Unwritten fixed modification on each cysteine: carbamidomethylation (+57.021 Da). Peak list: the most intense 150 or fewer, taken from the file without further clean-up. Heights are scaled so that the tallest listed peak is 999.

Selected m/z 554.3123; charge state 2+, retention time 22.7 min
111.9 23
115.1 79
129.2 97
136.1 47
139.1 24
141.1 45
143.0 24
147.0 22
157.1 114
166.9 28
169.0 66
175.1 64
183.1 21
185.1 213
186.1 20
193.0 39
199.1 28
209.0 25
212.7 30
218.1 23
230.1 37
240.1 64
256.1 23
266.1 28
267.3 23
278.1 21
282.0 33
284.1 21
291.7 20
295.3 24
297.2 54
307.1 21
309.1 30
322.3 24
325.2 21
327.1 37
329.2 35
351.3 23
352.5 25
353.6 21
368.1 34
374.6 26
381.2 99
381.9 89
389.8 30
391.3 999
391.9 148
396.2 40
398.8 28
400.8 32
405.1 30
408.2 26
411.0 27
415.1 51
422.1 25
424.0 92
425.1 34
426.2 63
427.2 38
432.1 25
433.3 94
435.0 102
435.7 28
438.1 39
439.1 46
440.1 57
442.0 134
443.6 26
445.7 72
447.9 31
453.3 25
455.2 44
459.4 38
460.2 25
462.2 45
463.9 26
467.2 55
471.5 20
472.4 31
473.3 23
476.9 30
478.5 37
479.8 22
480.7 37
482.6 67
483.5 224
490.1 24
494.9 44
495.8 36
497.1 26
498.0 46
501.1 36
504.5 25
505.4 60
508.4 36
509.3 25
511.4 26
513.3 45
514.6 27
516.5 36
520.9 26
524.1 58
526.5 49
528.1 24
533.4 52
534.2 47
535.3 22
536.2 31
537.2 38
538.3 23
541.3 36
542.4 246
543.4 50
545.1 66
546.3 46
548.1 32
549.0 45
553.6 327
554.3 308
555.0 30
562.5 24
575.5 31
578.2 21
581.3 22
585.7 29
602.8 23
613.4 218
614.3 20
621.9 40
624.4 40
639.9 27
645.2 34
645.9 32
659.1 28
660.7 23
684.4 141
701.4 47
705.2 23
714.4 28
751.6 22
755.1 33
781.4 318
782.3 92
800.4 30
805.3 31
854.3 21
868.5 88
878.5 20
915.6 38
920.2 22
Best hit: AAPSPAAPVQAK (prob. 99%)
PTMs: none | Molecular formula: C49H82N14O15 | Calculated monoisotopic mass: 1106.6084 Da | Error: +1.5 ppm | Bonds covered: 8 of 11 | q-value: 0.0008 | Protein match: Elongation factor 3 (SB4_01910, A0A147J2J3) | Observed mass: 1106.610 Da
Fragment assignments: {"115.1": "a2", "129.2": "y1-H2O", "143.0": "b2", "147.0": "y1", "218.1": "y2", "240.1": "b3", "309.1": "b4-H2O", "391.3": "y8++", "396.2": "a5", "435.0": "y9++", "483.5": "y10++", "542.4": "y5", "543.4": "y5 isotope", "613.4": "y6", "614.3": "y6 isotope", "684.4": "y7", "781.4": "y8", "782.3": "y8 isotope", "868.5": "y9"}

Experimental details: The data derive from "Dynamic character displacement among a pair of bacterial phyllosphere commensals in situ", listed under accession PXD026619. The study's record names Rhizobium sp. Leaf68 and Sphingomonas sp. Leaf257. Proteins were subjected to digestion with trypsin. Instrument = Orbitrap Fusion; fragmentation = HCD. The fragment scans are low resolution (about ±0.5 m/z).